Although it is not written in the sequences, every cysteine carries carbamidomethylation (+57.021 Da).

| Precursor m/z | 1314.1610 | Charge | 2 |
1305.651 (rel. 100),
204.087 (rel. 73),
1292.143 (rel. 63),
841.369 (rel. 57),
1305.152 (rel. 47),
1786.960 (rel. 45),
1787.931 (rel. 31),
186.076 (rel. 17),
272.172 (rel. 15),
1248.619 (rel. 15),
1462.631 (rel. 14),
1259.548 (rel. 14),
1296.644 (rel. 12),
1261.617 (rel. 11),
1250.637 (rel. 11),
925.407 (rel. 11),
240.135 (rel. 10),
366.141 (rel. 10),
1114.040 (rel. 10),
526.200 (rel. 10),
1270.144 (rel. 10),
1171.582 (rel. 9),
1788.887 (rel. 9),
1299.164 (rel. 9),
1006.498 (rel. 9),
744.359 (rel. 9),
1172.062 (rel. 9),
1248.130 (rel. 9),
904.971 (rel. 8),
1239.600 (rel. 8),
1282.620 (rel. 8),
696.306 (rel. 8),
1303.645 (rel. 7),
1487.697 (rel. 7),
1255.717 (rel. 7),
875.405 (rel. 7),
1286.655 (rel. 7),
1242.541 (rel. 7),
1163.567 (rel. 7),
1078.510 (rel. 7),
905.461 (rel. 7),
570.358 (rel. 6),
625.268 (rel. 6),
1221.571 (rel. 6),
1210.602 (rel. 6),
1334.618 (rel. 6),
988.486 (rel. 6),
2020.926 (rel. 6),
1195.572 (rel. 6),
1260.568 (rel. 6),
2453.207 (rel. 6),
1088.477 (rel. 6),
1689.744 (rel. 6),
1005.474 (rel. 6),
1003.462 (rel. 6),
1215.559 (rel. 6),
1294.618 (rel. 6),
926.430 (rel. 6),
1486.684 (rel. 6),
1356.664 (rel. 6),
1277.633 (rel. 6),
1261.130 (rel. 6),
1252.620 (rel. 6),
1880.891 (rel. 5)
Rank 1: not identified
Measured neutral mass: 2626.307 Da

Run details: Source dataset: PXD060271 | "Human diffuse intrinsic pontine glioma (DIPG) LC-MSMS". Origin (species): Homo sapiens. Enzyme: trypsin. Mass spectrometer: Q Exactive HF. Fragmentation method: HCD.